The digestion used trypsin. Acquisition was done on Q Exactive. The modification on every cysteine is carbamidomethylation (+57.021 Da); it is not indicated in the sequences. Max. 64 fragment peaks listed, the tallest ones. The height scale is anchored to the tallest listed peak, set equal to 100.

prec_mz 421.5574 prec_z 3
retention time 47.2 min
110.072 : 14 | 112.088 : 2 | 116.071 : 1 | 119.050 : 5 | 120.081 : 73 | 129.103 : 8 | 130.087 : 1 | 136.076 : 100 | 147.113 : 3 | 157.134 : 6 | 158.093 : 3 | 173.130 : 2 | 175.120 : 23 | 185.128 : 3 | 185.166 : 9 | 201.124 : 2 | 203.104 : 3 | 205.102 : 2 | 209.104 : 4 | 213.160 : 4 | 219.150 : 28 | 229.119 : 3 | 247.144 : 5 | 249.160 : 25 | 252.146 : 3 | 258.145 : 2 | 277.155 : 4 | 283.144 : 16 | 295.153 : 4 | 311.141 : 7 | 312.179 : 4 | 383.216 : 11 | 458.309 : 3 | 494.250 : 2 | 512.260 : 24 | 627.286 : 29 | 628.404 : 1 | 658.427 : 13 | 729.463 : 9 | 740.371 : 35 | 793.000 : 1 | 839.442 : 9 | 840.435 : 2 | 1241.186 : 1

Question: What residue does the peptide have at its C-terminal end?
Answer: Arginine (R)

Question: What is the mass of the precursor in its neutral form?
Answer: Multiplying (m/z − 1.00728) by 3 gives a neutral mass of 1261.650 Da.

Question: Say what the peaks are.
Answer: 110.072 [imm H] | 112.088 [imm R-NH3] | 120.081 [imm F] | 136.076 [imm Y] | 158.093 [y(1)-NH3] | 175.120 [y(1)] | 185.166 [internal VI-CO] | 201.124 [internal ID-CO] | 209.104 [internal AH] | 213.160 [internal VI] | 219.150 [internal FV-CO] | 229.119 [internal ID] | 247.144 [internal FV] | 249.160 [a(2)] | 277.155 [b(2)] | 283.144 [internal YF-CO] | 295.153 [y(2)-NH3] | 311.141 [internal YF] | 312.179 [y(2)] | 383.216 [y(3)] | 494.250 [y(4)-H2O] | 512.260 [y(4)] | 627.286 [y(5)] | 740.371 [y(6)] | 839.442 [y(7)]

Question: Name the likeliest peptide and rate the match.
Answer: LYFVIDEAHR, probability 99%

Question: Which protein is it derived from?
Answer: DEAD/DEAH box helicase (FUT82_12490, A0AAE6M970, Treponema phagedenis), residues 159 to 168.

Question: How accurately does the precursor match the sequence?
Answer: Against the calculated m/z of 421.5558, the error is +3.8 ppm.

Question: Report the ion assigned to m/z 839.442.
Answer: The peak at m/z 839.442 is y(7): the last 7 residues (VIDEAHR), charge 1+.